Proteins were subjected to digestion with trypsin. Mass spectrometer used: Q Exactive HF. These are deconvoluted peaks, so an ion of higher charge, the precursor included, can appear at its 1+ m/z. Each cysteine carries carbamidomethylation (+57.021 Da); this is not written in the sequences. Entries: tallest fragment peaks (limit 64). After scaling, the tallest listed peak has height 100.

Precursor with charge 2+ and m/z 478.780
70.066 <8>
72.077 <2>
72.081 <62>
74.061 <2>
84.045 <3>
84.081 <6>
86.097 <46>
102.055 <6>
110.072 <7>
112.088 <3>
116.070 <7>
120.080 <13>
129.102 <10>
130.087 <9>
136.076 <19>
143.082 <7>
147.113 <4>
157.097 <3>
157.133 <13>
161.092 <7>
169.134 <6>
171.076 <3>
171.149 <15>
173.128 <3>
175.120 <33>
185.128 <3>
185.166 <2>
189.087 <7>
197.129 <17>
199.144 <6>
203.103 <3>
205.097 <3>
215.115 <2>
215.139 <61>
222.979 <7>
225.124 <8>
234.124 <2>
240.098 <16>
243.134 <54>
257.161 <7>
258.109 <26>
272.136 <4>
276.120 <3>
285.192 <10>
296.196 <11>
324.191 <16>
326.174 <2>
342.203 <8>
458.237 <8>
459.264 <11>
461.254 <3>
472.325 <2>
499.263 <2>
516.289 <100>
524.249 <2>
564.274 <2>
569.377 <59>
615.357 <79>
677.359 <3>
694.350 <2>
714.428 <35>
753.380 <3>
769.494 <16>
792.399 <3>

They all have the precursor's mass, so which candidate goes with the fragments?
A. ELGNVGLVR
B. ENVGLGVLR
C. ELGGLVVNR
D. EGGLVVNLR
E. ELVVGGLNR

Answer: E (ELVVGGLNR). Ion matches (b and y): 3 for A, 1 for B, 3 for C, 1 for D and 7 for E.

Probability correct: 0.99
Annotated peaks:
175.120  y1
459.264  y4
516.289  y5
615.357  y6
714.428  y7
243.134  b2
342.203  b3
272.136  y2-17
499.263  y5-17
225.124  b2-18
324.191  b3-18
102.055  a1
215.139  a2
129.102  int VG-28
157.097  int VG
171.149  int VV-28
199.144  int VV
72.081  V immonium
84.045  E-18 immonium
86.097  L/I immonium
112.088  R-17 immonium